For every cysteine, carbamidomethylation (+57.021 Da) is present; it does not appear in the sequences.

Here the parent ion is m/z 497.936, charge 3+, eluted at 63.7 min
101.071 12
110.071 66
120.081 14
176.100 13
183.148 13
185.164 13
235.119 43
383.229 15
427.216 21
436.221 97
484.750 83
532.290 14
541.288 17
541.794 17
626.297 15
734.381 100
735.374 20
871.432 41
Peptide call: [Gln->pyro-Glu]-QSLVLPHSTK[GG]ER
Posterior probability: 90%
Chemical formula: C64H106N20O21
Share of listed intensity explained: 83%
Bonds covered: 4 of 11
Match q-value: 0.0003
Source protein: E3 ubiquitin-protein ligase UHRF1 (UHRF1, Q96T88)
Species: Homo sapiens
Precursor neutral mass: 1490.786 Da
Residues the ladder does not order: Q1-V4, S8-R12
Peak identities:
| m/z | ion |
|---|---|
| 734.381 | y5 |
| 871.432 | y6 |
| 436.221 | y6(2+) |
| 484.750 | y7(2+) |
| 541.288 | y8(2+) |
| 427.216 | y6-18(2+) |
| 532.290 | y8-18(2+) |
| 235.119 | internal PH |
| 101.071 | imm(Q) |
| 110.071 | imm(H) |
| 541.794 | y8(2+)+i |

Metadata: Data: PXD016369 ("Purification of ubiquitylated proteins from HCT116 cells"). The material is from Homo sapiens. The sample: strain: HCT116; material: cells; health: colon carcinoma; treatment: untreated; dose: 0 M; time: 0 min; extract: di-Gly peptide enrichment of TUBE-captured ubiquitylated proteins. The protease used was trypsin. Data were collected on Q Exactive.